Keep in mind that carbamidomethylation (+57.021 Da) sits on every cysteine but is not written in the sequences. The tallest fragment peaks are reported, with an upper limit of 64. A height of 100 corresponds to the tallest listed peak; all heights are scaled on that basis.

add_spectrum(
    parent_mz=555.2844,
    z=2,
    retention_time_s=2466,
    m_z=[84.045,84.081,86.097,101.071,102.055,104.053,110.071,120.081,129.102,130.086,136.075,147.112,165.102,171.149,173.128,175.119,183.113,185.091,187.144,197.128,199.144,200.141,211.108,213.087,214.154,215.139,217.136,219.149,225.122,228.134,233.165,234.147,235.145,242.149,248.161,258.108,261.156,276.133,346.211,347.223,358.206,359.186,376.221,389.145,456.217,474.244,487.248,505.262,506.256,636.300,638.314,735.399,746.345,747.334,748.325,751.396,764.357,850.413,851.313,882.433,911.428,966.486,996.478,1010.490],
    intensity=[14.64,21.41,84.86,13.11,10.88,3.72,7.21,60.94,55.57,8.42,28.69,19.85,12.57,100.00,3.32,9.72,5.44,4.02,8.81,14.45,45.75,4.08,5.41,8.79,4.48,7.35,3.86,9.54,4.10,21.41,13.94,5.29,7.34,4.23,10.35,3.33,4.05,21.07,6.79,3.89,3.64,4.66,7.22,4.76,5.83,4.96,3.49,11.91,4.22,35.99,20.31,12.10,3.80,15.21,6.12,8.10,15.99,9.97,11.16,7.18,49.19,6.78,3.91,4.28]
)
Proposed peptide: VVFQMEQTK (confidence 0.99)
Modified residues: none
Formula: C49H80N12O15S
Explained intensity: 59%
Cleavages seen: 8 of 8
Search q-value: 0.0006
Measured neutral mass: 1108.554 Da
Stretches of unproven order: none
Ion assignments: y1 +K at 147.11, y2 +T at 248.16, y3 +Q at 376.22, y4 +E at 505.26, y5 +M at 636.30, y6 +Q at 764.36, y7 +F at 911.43, y7²⁺ at 456.22, y8 +V at 1010.49, b2 +VV at 199.14, b3 +F at 346.21, y1-H2O at 129.10, y1-NH3 at 130.09, y3-H2O at 358.21, y4-H2O at 487.25, y6-H2O at 746.35, y6-NH3 at 747.33, a2 at 171.15, internal EQ at 258.11, internal FQ at 276.13, internal QME at 389.15, imm(E-H2O) at 84.05, imm(K-NH3) at 84.08, imm(Q) at 101.07, imm(E) at 102.06, imm(M) at 104.05, imm(F) at 120.08

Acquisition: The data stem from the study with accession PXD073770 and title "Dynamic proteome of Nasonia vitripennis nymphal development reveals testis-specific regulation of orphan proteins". Organism: Nasonia vitripennis. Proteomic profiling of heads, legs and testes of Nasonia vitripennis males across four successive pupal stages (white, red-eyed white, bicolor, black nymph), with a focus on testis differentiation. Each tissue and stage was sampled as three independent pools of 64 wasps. The proteins were cleaved with trypsin. Spectra from Q Exactive HF.